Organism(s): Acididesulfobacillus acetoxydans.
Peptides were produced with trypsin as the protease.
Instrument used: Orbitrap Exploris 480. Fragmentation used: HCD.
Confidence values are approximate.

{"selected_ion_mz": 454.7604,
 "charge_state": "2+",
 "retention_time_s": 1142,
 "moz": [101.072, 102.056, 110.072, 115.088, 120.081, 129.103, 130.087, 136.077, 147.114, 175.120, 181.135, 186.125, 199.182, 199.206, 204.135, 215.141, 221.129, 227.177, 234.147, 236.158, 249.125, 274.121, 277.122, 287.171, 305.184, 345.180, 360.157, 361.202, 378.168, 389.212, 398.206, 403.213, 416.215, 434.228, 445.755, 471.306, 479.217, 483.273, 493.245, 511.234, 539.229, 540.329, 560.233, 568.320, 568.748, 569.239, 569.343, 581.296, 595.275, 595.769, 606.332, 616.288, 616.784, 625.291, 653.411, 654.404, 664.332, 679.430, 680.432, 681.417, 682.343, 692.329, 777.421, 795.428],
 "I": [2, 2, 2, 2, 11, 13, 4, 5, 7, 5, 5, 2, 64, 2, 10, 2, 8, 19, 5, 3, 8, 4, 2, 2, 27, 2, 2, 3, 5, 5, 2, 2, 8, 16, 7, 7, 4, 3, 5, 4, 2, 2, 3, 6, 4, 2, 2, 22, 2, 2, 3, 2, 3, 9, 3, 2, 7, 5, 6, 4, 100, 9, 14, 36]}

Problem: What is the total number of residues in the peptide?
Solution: The peptide has 8 residues.

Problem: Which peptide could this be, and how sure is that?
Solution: ILTFETGK, 99%

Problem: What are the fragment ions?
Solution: 102.056 (immonium E), 120.081 (immonium F), 129.103 (y1-H2O), 130.087 (y1-NH3), 147.114 (y1), 186.125 (y2-H2O), 199.182 (a2), 204.135 (y2), 215.141 (int(LT)), 221.129 (int(TF-CO)), 227.177 (b2), 249.125 (int(TF)), 277.122 (int(FE)), 287.171 (y3-H2O), 305.184 (y3), 360.157 (int(TFE-H2O)), 378.168 (int(TFE)), 389.212 (y7-H2O++), 416.215 (y4-H2O), 434.228 (y4), 445.755 (parent-H2O++), 479.217 (int(TFET)), 581.296 (y5), 664.332 (y6-H2O), 682.343 (y6), 777.421 (y7-H2O), 795.428 (y7)

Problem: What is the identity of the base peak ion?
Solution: Peak m/z 682.343 -> y6: the last 6 residues (TFETGK), charge 1+.